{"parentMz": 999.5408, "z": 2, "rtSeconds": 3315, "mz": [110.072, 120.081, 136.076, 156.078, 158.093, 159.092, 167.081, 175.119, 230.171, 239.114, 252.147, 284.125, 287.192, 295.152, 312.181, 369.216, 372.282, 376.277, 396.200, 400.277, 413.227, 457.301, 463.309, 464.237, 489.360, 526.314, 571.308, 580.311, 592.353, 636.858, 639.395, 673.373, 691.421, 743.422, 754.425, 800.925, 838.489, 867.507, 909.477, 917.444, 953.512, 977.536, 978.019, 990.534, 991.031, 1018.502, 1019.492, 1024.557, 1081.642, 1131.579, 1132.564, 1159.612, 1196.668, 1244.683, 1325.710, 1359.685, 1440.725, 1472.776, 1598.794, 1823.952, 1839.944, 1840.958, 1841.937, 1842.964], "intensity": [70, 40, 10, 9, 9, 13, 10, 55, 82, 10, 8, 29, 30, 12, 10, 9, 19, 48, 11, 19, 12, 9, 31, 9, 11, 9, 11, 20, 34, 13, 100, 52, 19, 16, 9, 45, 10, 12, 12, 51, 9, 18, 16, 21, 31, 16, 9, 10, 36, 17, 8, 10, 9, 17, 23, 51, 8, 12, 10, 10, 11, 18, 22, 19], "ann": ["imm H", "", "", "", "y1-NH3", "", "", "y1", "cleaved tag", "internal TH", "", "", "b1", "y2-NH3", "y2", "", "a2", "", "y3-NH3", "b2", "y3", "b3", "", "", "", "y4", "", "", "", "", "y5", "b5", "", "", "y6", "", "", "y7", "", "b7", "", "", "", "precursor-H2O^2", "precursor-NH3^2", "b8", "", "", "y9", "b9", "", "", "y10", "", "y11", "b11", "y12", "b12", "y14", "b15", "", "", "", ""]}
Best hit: [TMT6plex]-GLGTDEDTIIDIITHR (0.99)
PTMs: a TMT 6/10/11-plex tag on the N-terminus; Intensity explained: 59%; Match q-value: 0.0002; Observed mass: 1997.067 Da; Stretches of unproven order: none

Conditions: The sample was taken from Homo sapiens. The sample: run type: fraction series; material: synovial tissue; mixed groups: rheumatoid arthritis pools and osteoarthritis pools; extract: high pH reversed-phase peptide fraction. Digestion protease: trypsin. The peptide ions were fragmented by HCD; the mass spectrometer was Q Exactive.